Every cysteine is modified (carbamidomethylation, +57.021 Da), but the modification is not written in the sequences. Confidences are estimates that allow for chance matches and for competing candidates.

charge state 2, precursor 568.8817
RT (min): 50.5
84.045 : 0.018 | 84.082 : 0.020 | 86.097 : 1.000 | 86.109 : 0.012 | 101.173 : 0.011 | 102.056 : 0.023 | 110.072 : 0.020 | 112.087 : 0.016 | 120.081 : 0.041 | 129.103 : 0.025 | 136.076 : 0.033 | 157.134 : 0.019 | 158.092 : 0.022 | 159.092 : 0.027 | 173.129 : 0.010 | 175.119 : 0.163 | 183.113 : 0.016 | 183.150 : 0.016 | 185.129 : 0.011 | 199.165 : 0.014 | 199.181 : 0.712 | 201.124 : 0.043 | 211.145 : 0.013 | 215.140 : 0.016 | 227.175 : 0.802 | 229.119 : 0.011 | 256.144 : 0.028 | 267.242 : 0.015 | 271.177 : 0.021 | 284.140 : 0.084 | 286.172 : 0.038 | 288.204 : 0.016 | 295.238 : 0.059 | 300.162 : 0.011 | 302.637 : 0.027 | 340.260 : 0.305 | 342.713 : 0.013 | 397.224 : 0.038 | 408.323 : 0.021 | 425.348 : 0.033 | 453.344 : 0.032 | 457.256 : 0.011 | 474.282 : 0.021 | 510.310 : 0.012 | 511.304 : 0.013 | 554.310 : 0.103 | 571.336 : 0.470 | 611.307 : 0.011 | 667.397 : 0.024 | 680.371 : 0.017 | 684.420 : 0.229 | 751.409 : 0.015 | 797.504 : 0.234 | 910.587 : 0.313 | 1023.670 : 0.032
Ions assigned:
175.12: y1
288.20: y2
474.28: y3
571.34: y4
286.17: y4++
684.42: y5
342.71: y5++
797.50: y6
910.59: y7
1023.67: y8
227.18: b2
340.26: b3
453.34: b4
158.09: y1-NH3
271.18: y2-NH3
457.26: y3-NH3
554.31: y4-NH3
667.40: y5-NH3
199.18: a2
425.35: a4
183.15: LP-CO internal
211.15: LP internal
256.14: PW-CO internal
284.14: PW internal
397.22: LPW internal
510.31: LLPW internal
86.10: imm L/I
112.09: imm R-NH3
159.09: imm W
Best hit: ILLLLPWLR
Assignment confidence: very high, 99%
Mods: none; Chemical formula: C58H97N13O10; Error: +0.6 ppm; Intensity explained: 90%; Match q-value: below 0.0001; From protein: Protein phosphatase 1 regulatory subunit 7 (EmuJ_000429200, A0A068Y4F4); Species: Echinococcus multilocularis

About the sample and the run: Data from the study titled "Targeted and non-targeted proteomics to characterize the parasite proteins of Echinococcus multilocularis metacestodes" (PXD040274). The sample derives from Echinococcus multilocularis. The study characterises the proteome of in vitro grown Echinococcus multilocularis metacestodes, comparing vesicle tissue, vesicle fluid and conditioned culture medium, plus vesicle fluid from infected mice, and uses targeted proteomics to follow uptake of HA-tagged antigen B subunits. Sample details: material: metacestode vesicle tissue; method: nanoLC C18, Q Exactive, data-dependent label-free. Peptides were generated by digestion with trypsin. Which fragmentation method? HCD.